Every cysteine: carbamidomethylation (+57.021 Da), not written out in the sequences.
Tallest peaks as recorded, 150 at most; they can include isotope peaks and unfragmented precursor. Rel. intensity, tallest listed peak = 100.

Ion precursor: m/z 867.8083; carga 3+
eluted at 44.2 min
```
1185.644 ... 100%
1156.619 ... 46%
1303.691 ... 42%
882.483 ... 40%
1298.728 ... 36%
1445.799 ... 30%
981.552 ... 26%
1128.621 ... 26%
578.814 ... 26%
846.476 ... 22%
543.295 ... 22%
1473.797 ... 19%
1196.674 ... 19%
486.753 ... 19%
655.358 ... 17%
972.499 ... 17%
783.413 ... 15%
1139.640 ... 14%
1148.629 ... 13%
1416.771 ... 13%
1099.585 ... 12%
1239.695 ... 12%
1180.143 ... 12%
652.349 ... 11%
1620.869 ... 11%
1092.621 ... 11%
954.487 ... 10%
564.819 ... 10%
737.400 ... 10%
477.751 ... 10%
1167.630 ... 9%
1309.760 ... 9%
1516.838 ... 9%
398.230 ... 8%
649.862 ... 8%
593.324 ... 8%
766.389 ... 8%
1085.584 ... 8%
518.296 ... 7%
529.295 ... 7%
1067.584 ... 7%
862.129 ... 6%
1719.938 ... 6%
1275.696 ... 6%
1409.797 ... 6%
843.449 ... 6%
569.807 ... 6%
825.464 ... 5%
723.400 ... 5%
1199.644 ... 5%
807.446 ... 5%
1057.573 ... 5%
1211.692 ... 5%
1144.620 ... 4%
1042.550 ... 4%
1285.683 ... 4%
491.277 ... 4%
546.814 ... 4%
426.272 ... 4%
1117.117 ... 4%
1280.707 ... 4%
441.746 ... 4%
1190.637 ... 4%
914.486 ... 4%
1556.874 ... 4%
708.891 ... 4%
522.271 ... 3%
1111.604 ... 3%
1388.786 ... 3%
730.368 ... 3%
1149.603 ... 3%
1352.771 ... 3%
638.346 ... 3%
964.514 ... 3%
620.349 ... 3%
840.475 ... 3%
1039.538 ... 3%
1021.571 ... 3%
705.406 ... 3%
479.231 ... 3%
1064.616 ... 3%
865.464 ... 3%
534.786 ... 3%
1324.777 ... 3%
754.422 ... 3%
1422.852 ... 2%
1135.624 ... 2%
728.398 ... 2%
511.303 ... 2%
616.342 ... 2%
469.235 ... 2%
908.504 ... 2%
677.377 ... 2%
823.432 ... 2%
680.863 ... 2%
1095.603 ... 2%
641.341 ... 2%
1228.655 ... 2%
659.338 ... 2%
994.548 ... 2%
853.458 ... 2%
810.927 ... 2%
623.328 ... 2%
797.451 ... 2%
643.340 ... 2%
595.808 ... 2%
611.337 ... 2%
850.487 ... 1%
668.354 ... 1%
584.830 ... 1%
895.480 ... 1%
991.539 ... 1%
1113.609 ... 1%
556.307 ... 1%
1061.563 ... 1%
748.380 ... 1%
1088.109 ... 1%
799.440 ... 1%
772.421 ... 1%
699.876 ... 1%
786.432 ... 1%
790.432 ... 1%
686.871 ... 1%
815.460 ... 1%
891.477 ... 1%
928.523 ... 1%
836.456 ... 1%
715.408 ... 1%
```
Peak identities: [(518.296, "y(5)"), (655.358, "y(6) +H"), (783.413, "y(7) +Q"), (882.483, "y(8) +V"), (441.746, "y(8)^2"), (981.552, "y(9) +V"), (491.277, "y(9)^2"), (1128.621, "y(10) +F"), (564.819, "y(10)^2"), (1185.644, "y(11) +G"), (593.324, "y(11)^2"), (1298.728, "y(12) +L"), (649.862, "y(12)^2"), (1445.799, "y(13) +F"), (723.400, "y(13)^2"), (1516.838, "y(14) +A"), (815.460, "y(15)^2 +L"), (1144.620, "y(21)^2"), (1180.143, "y(22)^2 +A"), (641.341, "b(6)"), (754.422, "b(7) +L"), (825.464, "b(8) +A"), (972.499, "b(9) +M(ox)"), (486.753, "b(9)^2"), (1085.584, "b(10) +L"), (543.295, "b(10)^2"), (1156.619, "b(11) +A"), (578.814, "b(11)^2"), (1303.691, "b(12) +F"), (652.349, "b(12)^2"), (1416.771, "b(13) +L"), (708.891, "b(13)^2"), (1473.797, "b(14) +G"), (737.400, "b(14)^2"), (1620.869, "b(15) +F"), (810.927, "b(15)^2"), (1719.938, "b(16) +V"), (1099.585, "b(20)^2"), (1199.644, "b(22)^2 +VT"), (766.389, "y(7)-NH3"), (865.464, "y(8)-NH3"), (1111.604, "y(10)-NH3"), (556.307, "y(10)-NH3^2"), (1167.630, "y(11)-H2O"), (1280.707, "y(12)-H2O"), (1135.624, "y(21)-H2O^2"), (623.328, "b(6)-H2O"), (807.446, "b(8)-H2O"), (908.504, "b(9)-CH4SO"), (954.487, "b(9)-H2O"), (477.751, "b(9)-H2O^2"), (534.786, "b(10)-NH3^2"), (1092.621, "b(11)-CH4SO"), (569.807, "b(11)-H2O^2"), (1239.695, "b(12)-CH4SO"), (1285.683, "b(12)-H2O"), (643.340, "b(12)-H2O^2"), (1352.771, "b(13)-CH4SO"), (1409.797, "b(14)-CH4SO"), (728.398, "b(14)-H2O^2"), (1556.874, "b(15)-CH4SO"), (1190.637, "b(22)-H2O^2"), (1275.696, "a(12)"), (1388.786, "a(13)"), (846.476, "parent-CH4SO^3"), (862.129, "parent-NH3^3"), (479.231, "internal M(ox)LAF")]
Putative IDs: {"ELANGRLAM(ox)LAFLGFVVQHNVTGK": "99%"}
Modifications: oxidation on M9 | Elemental formula: C117H189N33O32S | Monoisotopic mass: 2600.3897 Da | Matched intensity: 80% | Backbone bonds with an ion: 18 of 23 | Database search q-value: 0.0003 | Stretches of unproven order: E1-L2, N4-R6, V21-T22, G23-K24
Likely interfering peptide: IAQIIGPVLDVAFPPGK, charge 2, m/z 868.02; its peaks: b(4) 426.272, y(12) 1196.674, y(13) 1309.760, y(14) 1422.852

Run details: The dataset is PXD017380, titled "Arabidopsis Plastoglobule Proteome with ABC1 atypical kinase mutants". Organism: Arabidopsis thaliana. Sample conditions: strain: Col-0; time: 2.5 weeks growth; medium: soil, 16 hour photoperiod. Protease used: trypsin. Acquisition was done on Q Exactive.